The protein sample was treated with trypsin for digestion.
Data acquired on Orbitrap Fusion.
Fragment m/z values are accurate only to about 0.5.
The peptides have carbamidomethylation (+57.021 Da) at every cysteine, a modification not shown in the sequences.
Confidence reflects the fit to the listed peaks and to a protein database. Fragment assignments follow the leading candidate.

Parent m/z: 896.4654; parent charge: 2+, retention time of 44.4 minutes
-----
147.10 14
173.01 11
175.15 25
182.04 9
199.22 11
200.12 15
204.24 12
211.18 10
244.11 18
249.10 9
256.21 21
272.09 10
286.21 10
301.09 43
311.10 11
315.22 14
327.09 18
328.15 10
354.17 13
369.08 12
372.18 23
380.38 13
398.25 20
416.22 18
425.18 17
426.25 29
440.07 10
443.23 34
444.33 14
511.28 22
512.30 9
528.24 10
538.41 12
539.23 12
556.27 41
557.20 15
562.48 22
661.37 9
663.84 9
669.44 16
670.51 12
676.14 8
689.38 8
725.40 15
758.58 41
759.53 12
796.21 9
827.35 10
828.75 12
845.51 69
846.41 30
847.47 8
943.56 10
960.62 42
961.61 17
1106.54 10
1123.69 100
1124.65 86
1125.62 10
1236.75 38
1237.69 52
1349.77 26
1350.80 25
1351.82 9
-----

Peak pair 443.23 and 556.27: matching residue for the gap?
The match is leucine or isoleucine (L/I): gap 113.04, residue mass 113.08.

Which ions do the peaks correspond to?
- 175.15: y1+ +R
- 661.37: y6+
- 758.58: y7+ +P
- 845.51: y8+ +S
- 960.62: y9+ +D
- 1123.69: y10+ +Y
- 1236.75: y11+ +I
- 1349.77: y12+ +L
- 173.01: b2+ +GD
- 301.09: b3+ +Q
- 372.18: b4+ +A
- 443.23: b5+ +A
- 556.27: b6+ +L
- 669.44: b7+ +I
- 286.21: y2-NH3+
- 943.56: y9-NH3+
- 1106.54: y10-NH3+
- 354.17: b4-H2O+
- 425.18: b5-H2O+
- 426.25: b5-NH3+
- 528.24: a6+
- 562.48: y5+ or y10++
- 557.20: b6+ 13C
- 759.53: y7+ 13C
- 846.41: y8+ 13C
- 961.61: y9+ 13C
- 1124.65: y10+ 13C
- 1350.80: y12+ 13C

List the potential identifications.
GDQAALIYDSPVTGTKR
Estimated probability: 99%